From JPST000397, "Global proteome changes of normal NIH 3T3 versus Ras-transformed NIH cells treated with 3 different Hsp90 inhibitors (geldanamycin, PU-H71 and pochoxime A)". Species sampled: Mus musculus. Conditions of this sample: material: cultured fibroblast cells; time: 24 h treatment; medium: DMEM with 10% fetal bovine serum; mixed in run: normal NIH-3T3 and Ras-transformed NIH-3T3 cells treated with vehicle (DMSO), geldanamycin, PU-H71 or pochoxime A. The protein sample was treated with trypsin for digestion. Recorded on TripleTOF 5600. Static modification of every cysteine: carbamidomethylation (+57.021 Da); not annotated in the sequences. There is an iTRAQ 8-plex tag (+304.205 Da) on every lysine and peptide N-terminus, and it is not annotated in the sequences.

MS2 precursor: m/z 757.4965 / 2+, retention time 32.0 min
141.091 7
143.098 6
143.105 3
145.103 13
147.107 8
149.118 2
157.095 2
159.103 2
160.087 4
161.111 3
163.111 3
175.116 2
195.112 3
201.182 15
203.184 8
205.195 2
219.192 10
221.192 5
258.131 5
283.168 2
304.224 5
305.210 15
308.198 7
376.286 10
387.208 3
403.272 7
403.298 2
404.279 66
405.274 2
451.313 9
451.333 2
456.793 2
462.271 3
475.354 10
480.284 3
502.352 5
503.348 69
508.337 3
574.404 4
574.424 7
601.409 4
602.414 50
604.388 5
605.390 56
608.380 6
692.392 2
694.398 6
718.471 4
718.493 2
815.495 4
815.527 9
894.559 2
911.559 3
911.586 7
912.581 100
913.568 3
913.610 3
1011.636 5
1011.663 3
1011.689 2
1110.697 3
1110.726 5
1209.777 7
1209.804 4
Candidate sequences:
  VVVPPLPGK	0.99
Modifications: only the fixed ones; Calculated mass: 1512.9853 Da; Explained intensity: 67%; Backbone bonds with an ion: 8 of 8; From protein: Sorting nexin-3 (Snx3, O70492)
Fragment annotation:
m/z 912.581: y6
m/z 503.348: b2
m/z 404.279: b1
m/z 605.390: y3
m/z 602.414: b3
m/z 305.210: intact tag
m/z 376.286: a1
m/z 475.354: a2
m/z 815.527: y5
m/z 451.313: y1
m/z 574.424: a3
m/z 308.198: int(PPL)
m/z 1110.726: y8
m/z 718.471: y4
m/z 508.337: y2
m/z 195.112: int(PP)
m/z 462.271: int(PPLPG)
m/z 456.793: y6++